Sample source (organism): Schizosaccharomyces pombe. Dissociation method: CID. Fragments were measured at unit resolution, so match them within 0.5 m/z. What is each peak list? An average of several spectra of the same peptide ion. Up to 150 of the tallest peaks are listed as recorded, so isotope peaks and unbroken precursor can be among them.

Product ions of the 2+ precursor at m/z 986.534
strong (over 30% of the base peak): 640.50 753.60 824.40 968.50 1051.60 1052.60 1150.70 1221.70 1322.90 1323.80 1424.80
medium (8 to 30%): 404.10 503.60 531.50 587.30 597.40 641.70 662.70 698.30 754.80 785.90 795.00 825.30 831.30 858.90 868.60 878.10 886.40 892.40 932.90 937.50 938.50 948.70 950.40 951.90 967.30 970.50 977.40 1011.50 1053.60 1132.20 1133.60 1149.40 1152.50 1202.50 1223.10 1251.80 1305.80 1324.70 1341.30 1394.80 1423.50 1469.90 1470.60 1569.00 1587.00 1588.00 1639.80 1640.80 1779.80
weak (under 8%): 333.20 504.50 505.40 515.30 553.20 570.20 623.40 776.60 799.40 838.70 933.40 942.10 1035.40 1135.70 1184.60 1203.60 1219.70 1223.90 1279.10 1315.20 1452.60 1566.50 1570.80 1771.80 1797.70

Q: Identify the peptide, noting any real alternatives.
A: SLNAYTTAVNLALHVASAR
Assignment confidence: secure, 99%
Competing matches: none close

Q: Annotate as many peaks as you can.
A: 1051.60 = y10, 1150.70 = y11, 640.50 = y6, 824.40 = y8, 1221.70 = y12, 1052.60 = y10 13C, 1322.90 = y13, 1323.80 = y13 13C, 753.60 = y7, 404.10 = y4, 937.50 = y9, 1587.00 = y15, 886.40 = y17²⁺, 1639.80 = b16, 1779.80 = b18-H2O, 1202.50 = b12-NH3, 1588.00 = y15 13C, 977.40 = precursor-H2O²⁺, 1640.80 = b16 13C, 1469.90 = b14, 825.30 = y8 13C, 1569.00 = b15 or y15-H2O, 1133.60 = y11-NH3, 1305.80 = y13-NH3, 938.50 = y9 13C, 1219.70 = b12, 1797.70 = b18, 623.40 = y6-NH3, 1452.60 = b14-NH3, 1771.80 = y17, 1035.40 = b10, 333.20 = y3